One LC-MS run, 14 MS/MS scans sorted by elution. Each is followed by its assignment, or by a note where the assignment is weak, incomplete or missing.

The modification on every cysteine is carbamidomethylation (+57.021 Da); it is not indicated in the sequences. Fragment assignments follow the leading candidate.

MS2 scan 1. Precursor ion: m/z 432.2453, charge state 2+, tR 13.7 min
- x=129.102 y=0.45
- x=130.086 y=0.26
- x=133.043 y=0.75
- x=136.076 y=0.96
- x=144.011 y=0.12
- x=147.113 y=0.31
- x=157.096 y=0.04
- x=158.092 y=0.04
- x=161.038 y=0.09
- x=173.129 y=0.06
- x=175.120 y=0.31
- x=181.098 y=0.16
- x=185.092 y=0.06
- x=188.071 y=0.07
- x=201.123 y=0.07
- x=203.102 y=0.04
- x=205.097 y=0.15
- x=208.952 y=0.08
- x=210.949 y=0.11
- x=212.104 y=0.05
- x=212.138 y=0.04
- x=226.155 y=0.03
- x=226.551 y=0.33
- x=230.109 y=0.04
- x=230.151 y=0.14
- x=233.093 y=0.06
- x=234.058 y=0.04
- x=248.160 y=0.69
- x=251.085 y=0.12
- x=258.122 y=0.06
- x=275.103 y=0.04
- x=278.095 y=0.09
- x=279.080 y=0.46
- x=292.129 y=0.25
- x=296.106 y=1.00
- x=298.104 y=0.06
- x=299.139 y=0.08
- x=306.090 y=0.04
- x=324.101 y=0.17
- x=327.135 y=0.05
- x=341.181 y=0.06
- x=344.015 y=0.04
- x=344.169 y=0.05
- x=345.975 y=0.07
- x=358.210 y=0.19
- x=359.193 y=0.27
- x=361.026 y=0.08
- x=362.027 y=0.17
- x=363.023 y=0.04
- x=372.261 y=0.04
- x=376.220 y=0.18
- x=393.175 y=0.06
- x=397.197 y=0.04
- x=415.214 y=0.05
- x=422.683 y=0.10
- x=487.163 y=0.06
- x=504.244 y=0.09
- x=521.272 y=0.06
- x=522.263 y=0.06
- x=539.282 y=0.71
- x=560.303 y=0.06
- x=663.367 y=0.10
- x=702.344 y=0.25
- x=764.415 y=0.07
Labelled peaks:
y1 +K 147.113
y2 +T 248.160
y7 663.367
y8 +T 764.415
b2 +VT 201.123
b4 +GT 359.193
y1-H2O 129.102
y1-NH3 130.086
b4-H2O 341.181
a2 173.129
a3 230.151
Plausible peptides:
1. VTGTSLGTK (firm, 98%)
Mods: none
Order taken from the database: G3-T4, S5-G7

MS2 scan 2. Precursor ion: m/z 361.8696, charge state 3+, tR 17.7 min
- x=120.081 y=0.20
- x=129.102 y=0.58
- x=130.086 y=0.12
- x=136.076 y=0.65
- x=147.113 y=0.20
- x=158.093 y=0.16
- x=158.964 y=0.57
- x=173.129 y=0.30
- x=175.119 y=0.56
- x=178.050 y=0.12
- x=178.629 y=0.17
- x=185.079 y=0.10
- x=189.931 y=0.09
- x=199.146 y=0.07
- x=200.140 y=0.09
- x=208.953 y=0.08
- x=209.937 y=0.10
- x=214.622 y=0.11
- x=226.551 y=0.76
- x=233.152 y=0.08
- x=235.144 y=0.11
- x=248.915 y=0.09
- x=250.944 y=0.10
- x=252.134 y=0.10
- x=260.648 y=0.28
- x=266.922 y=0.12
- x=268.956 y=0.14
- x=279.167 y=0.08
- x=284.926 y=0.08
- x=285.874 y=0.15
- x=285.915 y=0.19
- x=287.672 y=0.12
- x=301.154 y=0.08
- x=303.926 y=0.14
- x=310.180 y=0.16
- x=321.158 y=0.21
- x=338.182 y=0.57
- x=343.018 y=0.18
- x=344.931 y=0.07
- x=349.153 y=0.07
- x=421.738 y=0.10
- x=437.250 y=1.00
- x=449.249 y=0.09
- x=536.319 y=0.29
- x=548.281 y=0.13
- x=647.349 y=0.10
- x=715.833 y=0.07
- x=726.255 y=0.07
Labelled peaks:
y1 +R 175.119
y2 +Y 338.182
y3 +V 437.250
y4 +V 536.319
b2 +AK 200.140
b5 +QGY 548.281
b6 +V 647.349
y1-NH3 158.093
y2-NH3 321.158
int QGY 349.153
Y immonium 136.076
Plausible peptides:
1. AKQGYVVYR (firm, 99%)
Mods: none
Order taken from the database: A1-K2, Q3-Y5

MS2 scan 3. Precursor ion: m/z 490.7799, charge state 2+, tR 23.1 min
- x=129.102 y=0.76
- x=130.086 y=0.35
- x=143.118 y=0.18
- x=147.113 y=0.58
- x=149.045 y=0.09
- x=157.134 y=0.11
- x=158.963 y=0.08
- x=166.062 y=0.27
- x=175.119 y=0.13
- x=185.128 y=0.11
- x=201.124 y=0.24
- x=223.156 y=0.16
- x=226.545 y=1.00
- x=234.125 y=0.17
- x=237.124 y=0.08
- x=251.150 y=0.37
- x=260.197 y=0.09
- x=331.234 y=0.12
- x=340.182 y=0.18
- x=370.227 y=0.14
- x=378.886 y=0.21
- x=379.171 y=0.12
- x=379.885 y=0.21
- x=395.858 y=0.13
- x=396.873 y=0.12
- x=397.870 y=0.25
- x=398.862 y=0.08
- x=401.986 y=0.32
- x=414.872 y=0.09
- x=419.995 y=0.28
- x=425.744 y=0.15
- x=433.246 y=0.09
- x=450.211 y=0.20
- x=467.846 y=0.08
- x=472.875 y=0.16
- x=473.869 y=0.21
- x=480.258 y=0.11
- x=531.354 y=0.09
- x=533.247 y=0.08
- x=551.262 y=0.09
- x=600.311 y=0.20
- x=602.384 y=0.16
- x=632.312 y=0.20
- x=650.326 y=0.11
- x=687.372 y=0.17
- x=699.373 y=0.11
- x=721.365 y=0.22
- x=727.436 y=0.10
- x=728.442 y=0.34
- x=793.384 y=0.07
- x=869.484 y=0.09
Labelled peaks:
y1 +K 147.113
y2 +L 260.197
y3 +A 331.234
y5 +TV 531.354
y6 +A 602.384
y7 2+ +H 370.227
b3 +(ac)-AQH 379.171
b4 +A 450.211
b5 +T 551.262
b6 +V 650.326
b7 +A 721.365
y1-H2O 129.102
y1-NH3 130.086
y8-NH3 2+ 425.744
b5-H2O 533.247
b6-H2O 632.312
Plausible peptides:
1. (ac)-AQHATVALK (firm, 99%)
Mods: acetylation on the N-terminus
From protein: NADP-dependent oxidoreductase domain-containing protein (FOMPIDRAFT_1023202, S8FJB3)
Location: 2-10
Order taken from the database: A1-Q2

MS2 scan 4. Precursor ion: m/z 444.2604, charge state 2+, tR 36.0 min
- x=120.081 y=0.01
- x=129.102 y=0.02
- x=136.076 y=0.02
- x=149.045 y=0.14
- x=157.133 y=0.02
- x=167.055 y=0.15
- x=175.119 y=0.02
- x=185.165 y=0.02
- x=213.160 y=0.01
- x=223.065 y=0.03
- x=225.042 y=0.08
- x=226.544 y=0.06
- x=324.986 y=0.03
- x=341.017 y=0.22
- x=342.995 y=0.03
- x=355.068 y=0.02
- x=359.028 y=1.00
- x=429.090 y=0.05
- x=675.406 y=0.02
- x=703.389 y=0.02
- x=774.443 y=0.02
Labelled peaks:
y1 +R 175.119
y6 703.389
y7 +A 774.443
a2 157.133
Plausible peptides:
1. IANVMLAR (good, 90%)
Mods: none
From protein: NAD-binding protein (FOMPIDRAFT_139945, S8FQ26)
Location: 204-211
Order taken from the database: N3-A7

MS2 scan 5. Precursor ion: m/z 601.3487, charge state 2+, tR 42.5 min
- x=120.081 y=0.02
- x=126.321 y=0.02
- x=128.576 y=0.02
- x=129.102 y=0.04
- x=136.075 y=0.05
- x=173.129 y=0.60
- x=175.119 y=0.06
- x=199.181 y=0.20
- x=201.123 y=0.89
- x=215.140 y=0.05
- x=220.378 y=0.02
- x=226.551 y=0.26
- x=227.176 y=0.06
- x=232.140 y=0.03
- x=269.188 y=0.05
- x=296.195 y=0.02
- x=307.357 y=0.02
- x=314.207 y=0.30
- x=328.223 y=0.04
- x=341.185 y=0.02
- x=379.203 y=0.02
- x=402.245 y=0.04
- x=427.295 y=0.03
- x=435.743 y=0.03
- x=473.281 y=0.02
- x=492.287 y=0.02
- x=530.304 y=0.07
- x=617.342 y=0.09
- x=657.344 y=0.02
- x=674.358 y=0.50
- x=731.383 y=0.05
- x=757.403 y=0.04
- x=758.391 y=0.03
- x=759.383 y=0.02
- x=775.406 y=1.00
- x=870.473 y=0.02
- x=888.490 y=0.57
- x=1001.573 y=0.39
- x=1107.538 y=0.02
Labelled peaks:
y1 +R 175.119
y2 +G 232.140
y4 +GL 402.245
y5 +A 473.281
y6 +G 530.304
y7 +S 617.342
y8 +G 674.358
y9 +T 775.406
y10 +I 888.490
y11 +I 1001.573
b2 +TV 201.123
b3 +I 314.207
b4 +I 427.295
y9-H2O 2+ 379.203
y10-H2O 870.473
y10-H2O 2+ 435.743
y11-H2O 2+ 492.287
b3-H2O 296.195
a2 173.129
int II-CO 199.181
int IT 215.140
int II 227.176
int IIT 328.223
Plausible peptides:
1. TVIITGSGAGLGR (firm, 99%)
Mods: none
From protein: Ketoreductase domain-containing protein (FOMPIDRAFT_67625, S8G615)
Location: 278-290
Order taken from the database: T1-V2, G10-L11

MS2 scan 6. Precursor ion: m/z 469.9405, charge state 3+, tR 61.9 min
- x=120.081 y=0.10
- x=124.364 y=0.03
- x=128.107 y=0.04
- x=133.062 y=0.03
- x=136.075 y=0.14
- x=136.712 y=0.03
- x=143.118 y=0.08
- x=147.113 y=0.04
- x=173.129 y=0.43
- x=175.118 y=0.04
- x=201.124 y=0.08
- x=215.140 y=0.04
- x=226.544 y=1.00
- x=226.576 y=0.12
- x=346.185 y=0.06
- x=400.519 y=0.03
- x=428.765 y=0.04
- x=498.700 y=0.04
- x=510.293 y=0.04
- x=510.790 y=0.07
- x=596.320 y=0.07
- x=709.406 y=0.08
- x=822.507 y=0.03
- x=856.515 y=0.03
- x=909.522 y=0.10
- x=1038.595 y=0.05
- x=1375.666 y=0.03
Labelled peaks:
y1 +R 175.118
y3 +GN 346.185
y5 +HI 596.320
y6 +L 709.406
y7 +L 822.507
y8 +S 909.522
b2 +SI 201.124
y9-H2O 2+ 510.293
y9-NH3 2+ 510.790
a2 173.129
Plausible peptides:
1. SIAVQSLLHIGNR (firm, 99%)
Mods: none
From protein: MIF4G domain-containing protein (FOMPIDRAFT_1116698, S8FY88)
Location: 599-611
Order taken from the database: S1-I2, A3-Q5, H9-I10, G11-N12

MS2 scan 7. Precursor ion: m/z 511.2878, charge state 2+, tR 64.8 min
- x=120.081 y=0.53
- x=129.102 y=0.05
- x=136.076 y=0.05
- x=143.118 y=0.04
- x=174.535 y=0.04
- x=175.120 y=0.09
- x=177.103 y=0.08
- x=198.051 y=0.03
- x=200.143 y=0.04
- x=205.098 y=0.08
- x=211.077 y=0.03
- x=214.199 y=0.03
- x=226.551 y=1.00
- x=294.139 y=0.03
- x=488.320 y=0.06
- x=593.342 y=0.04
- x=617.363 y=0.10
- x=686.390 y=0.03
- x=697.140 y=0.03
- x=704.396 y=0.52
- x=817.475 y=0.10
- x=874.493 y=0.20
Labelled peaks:
y1 +R 175.120
y4 +SLL 488.320
y5 +E 617.363
y6 +S 704.396
y7 +I 817.475
y8 +G 874.493
b2 +FG 205.098
y6-H2O 686.390
a2 177.103
F immonium 120.081
Plausible peptides:
1. FGISESLLR (firm, 99%)
Mods: none
Order taken from the database: S6-L8

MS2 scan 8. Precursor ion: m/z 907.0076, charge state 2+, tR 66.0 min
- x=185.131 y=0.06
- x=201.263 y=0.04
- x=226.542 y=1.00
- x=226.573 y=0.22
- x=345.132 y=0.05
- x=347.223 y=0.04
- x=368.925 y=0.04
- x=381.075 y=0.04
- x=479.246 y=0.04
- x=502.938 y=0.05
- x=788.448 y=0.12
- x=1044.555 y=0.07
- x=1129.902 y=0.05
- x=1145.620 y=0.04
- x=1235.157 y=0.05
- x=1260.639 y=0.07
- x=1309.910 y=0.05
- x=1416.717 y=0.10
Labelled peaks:
y5 479.246
y8 +PIV 788.448
y11 +GAQ 1044.555
y12 +T 1145.620
y13 +D 1260.639
y15 +GV 1416.717
b2 +LA 185.131
Plausible peptides:
1. LAIVGVDTGAQPIVSTSGK (good, 90%)
Mods: none
From protein: asparagine synthase (glutamine-hydrolyzing) (FOMPIDRAFT_1154940, S8FYJ7)
Location: 50-68
Order taken from the database: L1-A2, I3-V4, G5-V6, G9-Q11, P12-V14, S15-K19

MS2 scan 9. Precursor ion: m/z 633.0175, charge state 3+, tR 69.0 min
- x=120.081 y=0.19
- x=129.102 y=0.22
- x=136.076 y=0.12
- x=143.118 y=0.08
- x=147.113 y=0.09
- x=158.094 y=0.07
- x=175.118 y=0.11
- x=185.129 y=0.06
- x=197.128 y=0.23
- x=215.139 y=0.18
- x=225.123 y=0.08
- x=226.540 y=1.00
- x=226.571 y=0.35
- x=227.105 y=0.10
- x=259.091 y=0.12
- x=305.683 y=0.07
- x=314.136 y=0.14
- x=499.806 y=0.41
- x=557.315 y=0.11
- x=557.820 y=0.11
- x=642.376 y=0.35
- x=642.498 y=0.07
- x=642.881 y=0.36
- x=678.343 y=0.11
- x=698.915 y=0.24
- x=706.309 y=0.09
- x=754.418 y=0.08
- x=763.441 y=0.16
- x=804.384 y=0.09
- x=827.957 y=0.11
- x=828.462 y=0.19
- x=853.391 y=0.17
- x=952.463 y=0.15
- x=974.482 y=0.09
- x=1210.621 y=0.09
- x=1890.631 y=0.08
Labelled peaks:
y1 +R 175.118
y9 2+ 499.806
y10 2+ +D 557.315
y12 2+ +GL 642.376
y13 2+ +L 698.915
y14 2+ +E 763.441
y15 2+ +E 827.957
y1-NH3 158.094
b2-H2O 225.123
a2 215.139
y10 2+ M+1 557.820
y12 2+ M+1 642.881
y15 2+ M+1 828.462
Plausible peptides:
1. ELEELGLDVRPSIAVTR (good, 90%)
Mods: none
From protein: Cyclohydrolase (FOMPIDRAFT_1031947, S8FGM9)
Location: 221-237
Order taken from the database: E1-L2, G6-L7, V9-T16

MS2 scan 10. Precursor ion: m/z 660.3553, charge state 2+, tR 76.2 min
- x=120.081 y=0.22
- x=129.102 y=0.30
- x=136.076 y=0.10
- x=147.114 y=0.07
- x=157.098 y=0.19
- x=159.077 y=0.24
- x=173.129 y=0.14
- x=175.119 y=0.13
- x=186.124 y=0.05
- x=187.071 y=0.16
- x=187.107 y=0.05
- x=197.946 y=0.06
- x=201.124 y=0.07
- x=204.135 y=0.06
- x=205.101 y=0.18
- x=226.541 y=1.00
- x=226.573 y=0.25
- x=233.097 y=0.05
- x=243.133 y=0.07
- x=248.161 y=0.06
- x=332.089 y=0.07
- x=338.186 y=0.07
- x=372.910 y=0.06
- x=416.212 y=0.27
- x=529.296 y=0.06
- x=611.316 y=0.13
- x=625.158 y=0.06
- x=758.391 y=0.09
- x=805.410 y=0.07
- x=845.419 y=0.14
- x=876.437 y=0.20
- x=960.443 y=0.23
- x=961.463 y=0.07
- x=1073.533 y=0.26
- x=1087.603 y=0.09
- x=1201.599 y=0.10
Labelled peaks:
y1 +K 147.114
y2 +G 204.135
y4 +PD 416.212
y5 +L 529.296
y10 1087.603
b2 +TM 233.097
y1-H2O 129.102
y2-H2O 186.124
y2-NH3 187.107
a2 205.101
F immonium 120.081
Plausible peptides:
1. TMGQFILLPDGK (good, 90%)
Mods: none
From protein: Glyoxal oxidase (FOMPIDRAFT_1024756, S8F9F1)
Location: 366-377
Order taken from the database: T1-M2, G3-L7, P9-D10
Probably mixed in: DATSLEYKLDSFSSVYR (3+), giving y1 175.119, b2 187.071, y5 611.316, y7 845.419, y8 960.443, y9 1073.533

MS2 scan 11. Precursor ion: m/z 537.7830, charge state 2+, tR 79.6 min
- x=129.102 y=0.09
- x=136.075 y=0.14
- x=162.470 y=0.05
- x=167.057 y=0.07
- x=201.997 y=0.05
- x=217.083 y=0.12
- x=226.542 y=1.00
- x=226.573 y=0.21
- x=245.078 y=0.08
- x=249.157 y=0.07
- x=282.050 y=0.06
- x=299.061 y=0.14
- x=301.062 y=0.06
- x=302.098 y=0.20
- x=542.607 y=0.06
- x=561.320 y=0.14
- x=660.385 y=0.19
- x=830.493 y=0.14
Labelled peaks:
y4 561.320
y5 +V 660.385
y7 +GL 830.493
b2 +DE 245.078
b3 +G 302.098
a2 217.083
Plausible peptides:
1. DEGLVSLWR (firm, 99%)
Mods: none
Order taken from the database: D1-E2, S6-R9

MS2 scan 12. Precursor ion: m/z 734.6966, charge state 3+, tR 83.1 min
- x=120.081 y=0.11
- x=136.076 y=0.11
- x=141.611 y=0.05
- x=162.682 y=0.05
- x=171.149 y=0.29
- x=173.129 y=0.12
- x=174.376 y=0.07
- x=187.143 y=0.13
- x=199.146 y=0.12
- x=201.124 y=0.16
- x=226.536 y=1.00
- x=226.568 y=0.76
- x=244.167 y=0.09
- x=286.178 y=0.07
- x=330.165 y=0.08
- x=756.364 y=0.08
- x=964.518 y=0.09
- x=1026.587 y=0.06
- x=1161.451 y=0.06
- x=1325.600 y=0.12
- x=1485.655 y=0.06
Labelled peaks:
y2 +PK 244.167
y8 964.518
y11 +DDM 1325.600
y13 2+ +SV 756.364
b2 +VV 199.146
b3 +S 286.178
a2 171.149
int SLE 330.165
Y immonium 136.076
Plausible peptides:
1. VVSLEYSVDDMLQDIHNPK (good, 90%)
Mods: none
From protein: Alanine--tRNA ligase (ALA1, S8E422)
Location: 695-713
Order taken from the database: L4-Y6, S7-V8, D9-M11, L12-N17, P18-K19

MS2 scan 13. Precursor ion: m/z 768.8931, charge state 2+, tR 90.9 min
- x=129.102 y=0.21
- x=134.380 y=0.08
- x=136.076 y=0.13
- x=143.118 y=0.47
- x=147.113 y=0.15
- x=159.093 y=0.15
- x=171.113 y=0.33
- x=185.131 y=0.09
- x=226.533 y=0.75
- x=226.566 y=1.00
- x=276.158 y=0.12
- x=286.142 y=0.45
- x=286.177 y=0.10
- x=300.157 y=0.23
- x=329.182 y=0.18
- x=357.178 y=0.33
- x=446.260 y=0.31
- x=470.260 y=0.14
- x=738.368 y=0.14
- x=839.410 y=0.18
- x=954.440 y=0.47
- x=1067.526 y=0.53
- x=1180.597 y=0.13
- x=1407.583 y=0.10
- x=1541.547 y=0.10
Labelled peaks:
y1 +K 147.113
y2 +E 276.158
y4 +GL 446.260
y6 +YE 738.368
y7 +T 839.410
y8 +D 954.440
y9 +L 1067.526
y10 +L 1180.597
b2 +GL 171.113
b3 +D 286.142
b4 +A 357.178
b5 +L 470.260
y1-H2O 129.102
a2 143.118
a4 329.182
int AL 185.131
int LDA 300.157
Y immonium 136.076
Plausible peptides:
1. GLDALLDTYEGLEK (firm, 99%)
Mods: none
From protein: alcohol dehydrogenase (FOMPIDRAFT_1023704, S8FQI9)
Location: 334-347
Order taken from the database: G1-L2, Y9-E10, G11-L12

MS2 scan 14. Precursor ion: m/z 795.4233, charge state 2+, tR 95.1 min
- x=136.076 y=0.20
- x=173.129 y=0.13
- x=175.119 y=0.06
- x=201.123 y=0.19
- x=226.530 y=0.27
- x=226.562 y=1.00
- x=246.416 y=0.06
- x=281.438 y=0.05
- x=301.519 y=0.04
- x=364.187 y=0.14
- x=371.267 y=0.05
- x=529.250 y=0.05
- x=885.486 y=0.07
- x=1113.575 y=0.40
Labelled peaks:
y1 +R 175.119
y7 885.486
y9 +PM 1113.575
b2 +TV 201.123
b3 +Y 364.187
a2 173.129
Y immonium 136.076
Plausible peptides:
1. TVYIPMSYLYALR (fair, 65%)
2. TVYIPMSYLYAIR (speculative, 20%)
Mass alone cannot separate the I and L versions.

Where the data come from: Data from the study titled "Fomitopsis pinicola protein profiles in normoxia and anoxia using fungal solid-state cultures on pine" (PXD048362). organism=Fomitopsis pinicola. The digestion used trypsin. Which instrument? Orbitrap Exploris 480.